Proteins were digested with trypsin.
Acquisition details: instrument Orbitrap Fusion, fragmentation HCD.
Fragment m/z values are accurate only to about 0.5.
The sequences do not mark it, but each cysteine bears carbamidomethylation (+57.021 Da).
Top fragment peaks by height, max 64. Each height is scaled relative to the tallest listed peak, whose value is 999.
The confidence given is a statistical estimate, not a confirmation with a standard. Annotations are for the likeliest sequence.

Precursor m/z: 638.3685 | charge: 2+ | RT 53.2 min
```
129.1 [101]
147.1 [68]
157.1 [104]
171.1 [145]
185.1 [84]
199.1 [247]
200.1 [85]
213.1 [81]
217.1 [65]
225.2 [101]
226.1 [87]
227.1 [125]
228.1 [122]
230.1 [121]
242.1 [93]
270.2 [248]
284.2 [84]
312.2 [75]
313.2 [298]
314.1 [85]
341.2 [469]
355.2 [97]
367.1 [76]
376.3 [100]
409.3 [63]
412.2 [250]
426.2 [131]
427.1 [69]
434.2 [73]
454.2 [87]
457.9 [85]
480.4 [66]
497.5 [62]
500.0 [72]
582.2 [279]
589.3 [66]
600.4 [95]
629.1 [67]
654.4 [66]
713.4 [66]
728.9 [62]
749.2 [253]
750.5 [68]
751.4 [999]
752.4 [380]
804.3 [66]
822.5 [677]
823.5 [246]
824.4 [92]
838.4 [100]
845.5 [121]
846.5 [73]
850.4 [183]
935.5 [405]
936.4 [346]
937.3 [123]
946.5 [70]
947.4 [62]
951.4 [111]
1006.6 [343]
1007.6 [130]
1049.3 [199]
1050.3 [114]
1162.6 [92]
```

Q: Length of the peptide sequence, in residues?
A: It contains 13 residues.

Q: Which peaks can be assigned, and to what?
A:
147.1 → y(1) +K
434.2 → y(4) +TVS
654.4 → y(6) +GY
751.4 → y(7) +P
376.3 → y(7)++
822.5 → y(8) +A
412.2 → y(8)++
935.5 → y(9) +I
1006.6 → y(10) +A
1162.6 → y(12) +GV
171.1 → b(2) +LG
270.2 → b(3) +V
341.2 → b(4) +A
454.2 → b(5) +I
129.1 → y(1)-H2O
217.1 → y(2)-NH3
804.3 → y(8)-H2O
242.1 → a(3)
313.2 → a(4)
426.2 → a(5)
752.4 → y(7) iso1
823.5 → y(8) iso1
1007.6 → y(10) iso1

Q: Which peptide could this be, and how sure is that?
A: LGVAIAPGYTVSK
Probability correct: 0.99
Not ruled out: none found

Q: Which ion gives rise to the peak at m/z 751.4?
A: For m/z 751.4, the assignment is y(7): the last 7 residues (PGYTVSK), charge 1+.

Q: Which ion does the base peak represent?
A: The peak at m/z 751.4 comes from y(7), that is, the last 7 residues (PGYTVSK), charge 1+.

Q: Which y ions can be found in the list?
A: y1, y4, y6, y7, y8, y9, y10 and y12.

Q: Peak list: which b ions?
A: b2, b3, b4 and b5.